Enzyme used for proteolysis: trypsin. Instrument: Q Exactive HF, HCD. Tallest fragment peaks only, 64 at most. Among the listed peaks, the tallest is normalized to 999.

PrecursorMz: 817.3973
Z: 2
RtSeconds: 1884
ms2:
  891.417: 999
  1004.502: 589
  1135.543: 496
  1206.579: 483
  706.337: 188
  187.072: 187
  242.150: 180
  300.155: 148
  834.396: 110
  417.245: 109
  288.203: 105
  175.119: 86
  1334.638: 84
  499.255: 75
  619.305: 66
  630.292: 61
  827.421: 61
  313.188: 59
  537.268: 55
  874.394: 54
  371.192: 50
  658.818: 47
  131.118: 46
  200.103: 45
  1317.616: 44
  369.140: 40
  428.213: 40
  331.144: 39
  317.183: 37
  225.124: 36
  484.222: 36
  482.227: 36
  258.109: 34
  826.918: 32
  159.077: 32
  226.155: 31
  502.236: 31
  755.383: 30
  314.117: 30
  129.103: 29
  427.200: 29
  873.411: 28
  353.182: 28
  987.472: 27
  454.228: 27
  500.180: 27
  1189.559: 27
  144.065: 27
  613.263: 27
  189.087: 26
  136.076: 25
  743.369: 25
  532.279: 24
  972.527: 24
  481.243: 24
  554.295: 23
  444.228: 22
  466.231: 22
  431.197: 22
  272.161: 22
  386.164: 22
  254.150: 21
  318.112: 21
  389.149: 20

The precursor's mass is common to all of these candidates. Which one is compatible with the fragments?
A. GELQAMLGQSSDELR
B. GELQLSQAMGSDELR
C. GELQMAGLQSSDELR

Choice A (GELQAMLGQSSDELR). Matched ions (b and y): 17 for A, 11 for B and 14 for C.

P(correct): 0.99
What each peak is: 159.077 a2, 175.119 y1, 187.072 b2, 200.103 internal QA, 242.150 internal LQ, 272.161 a3, 288.203 y2, 300.155 b3, 313.188 internal LQA, 331.144 internal QAM, 353.182 internal ELQ-H2O, 371.192 internal ELQ, 417.245 y3, 428.213 b4, 444.228 internal LQAM, 481.243 b5-H2O, 482.227 b5-NH3, 499.255 b5, 613.263 b6-NH3, 619.305 y5, 630.292 b6, 658.818 y12-H2O++, 706.337 y6, 743.369 b7, 834.396 y7, 873.411 y8-H2O, 874.394 y8-NH3, 891.417 y8, 987.472 y9-NH3, 1004.502 y9, 1135.543 y10, 1189.559 y11-NH3, 1206.579 y11, 1317.616 y12-NH3, 1334.638 y12